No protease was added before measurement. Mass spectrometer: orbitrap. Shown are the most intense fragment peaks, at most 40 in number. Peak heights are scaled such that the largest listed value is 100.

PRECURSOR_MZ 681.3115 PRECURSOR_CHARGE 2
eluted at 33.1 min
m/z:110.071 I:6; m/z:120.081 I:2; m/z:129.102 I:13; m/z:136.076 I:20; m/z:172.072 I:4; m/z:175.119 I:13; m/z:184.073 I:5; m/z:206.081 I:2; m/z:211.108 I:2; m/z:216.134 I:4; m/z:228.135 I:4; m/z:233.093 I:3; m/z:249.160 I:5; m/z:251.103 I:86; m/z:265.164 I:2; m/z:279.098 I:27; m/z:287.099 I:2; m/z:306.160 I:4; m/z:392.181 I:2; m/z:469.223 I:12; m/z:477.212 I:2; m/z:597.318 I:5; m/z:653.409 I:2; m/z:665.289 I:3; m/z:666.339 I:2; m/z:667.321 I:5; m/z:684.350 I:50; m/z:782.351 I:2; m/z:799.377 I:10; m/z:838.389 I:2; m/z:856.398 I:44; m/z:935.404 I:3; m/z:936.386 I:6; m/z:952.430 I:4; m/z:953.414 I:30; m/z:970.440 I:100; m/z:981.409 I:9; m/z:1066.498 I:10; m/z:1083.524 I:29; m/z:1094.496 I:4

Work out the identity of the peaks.
| m/z | ion |
|---|---|
| 175.12 | y1+ +R |
| 306.16 | y2+ +M |
| 469.22 | y3+ +Y |
| 597.32 | y4+ +K |
| 684.35 | y5+ +S |
| 799.38 | y6+ +D |
| 856.40 | y7+ +G |
| 970.44 | y8+ +N |
| 1083.52 | y9+ +I |
| 279.10 | b2+ +DY |
| 392.18 | b3+ +I |
| 666.34 | y5-H2O+ |
| 667.32 | y5-NH3+ |
| 782.35 | y6-NH3+ |
| 838.39 | y7-H2O+ |
| 952.43 | y8-H2O+ |
| 953.41 | y8-NH3+ |
| 477.21 | y8-NH3++ |
| 1066.50 | y9-NH3+ |
| 251.10 | a2+ |
| 172.07 | internal NG |
| 216.13 | internal SK |
| 228.14 | internal IN |
| 287.10 | internal NGD |
| 136.08 | imm. Y |

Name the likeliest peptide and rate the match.
* DYINGDSKYMR, 0.99

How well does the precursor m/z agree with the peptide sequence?
The deviation from the calculated m/z of 681.3114 is +0.2 ppm.

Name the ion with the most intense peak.
At m/z 970.440 the ion is y8+, which denotes the last 8 residues (NGDSKYMR), charge 1+.